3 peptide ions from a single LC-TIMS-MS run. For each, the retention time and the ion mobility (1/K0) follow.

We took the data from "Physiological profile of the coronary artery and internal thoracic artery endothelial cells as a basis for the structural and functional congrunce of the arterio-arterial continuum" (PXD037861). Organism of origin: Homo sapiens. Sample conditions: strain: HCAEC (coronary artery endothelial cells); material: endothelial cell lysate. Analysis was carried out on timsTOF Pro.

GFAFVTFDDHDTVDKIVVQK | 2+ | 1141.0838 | 31.6 min | 1.276
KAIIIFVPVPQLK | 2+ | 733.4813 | 34.5 min | 1.071
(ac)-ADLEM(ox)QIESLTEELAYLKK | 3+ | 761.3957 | 41.2 min | 1.014